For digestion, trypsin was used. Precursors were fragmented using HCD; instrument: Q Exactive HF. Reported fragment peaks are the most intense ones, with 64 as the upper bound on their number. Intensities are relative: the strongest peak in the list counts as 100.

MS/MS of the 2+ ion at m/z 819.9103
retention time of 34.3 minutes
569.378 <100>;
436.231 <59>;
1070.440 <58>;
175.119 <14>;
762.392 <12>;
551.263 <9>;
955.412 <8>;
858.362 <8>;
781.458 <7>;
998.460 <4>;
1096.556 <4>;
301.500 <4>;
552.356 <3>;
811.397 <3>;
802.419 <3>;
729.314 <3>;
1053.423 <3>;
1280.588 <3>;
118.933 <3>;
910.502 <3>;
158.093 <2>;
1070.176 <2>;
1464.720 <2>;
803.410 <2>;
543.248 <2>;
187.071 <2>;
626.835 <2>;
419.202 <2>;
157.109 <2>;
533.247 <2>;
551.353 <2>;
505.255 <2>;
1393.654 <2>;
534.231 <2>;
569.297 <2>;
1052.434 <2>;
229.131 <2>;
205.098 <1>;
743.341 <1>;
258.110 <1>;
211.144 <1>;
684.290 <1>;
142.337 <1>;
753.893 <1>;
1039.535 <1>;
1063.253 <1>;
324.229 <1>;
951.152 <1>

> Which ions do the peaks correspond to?
175.119 is y1 +R, 569.378 is y5, 781.458 is y7 +PD, 910.502 is y8 +E, 1039.535 is y9 +E, 1096.556 is y10 +G, 626.835 is y11++ +R, 762.392 is y14++ +AAE, 187.071 is b2 +DA, 258.110 is b3 +A, 543.248 is b5 +ER, 729.314 is b7 +GE, 858.362 is b8 +E, 955.412 is b9 +P, 1070.440 is b10 +D, 1280.588 is b12 +PL, 1393.654 is b13 +L, 1464.720 is b14 +A, 157.109 is y1-H2O, 158.093 is y1-NH3, 229.131 is y2-NH3, 552.356 is y5-NH3, 753.893 is y14-NH3++, 1052.434 is b10-H2O, 1053.423 is b10-NH3, 811.397 is p-NH3++, 211.144 is internal PL, 324.229 is internal PLL

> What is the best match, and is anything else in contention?
DAAERGEEPDPLLAR
Certainty: firm, 99%
Next best: none

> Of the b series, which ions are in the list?
b2, b3, b5, b7, b8, b9, b10, b12, b13 and b14.

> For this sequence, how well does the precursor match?
With a calculated m/z of 819.9077, the error comes to +3.1 ppm.

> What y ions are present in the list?
y1, y5, y7, y8, y9, y10, y11 and y14.

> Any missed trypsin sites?
Cleavage was missed after R5, for a total of 1.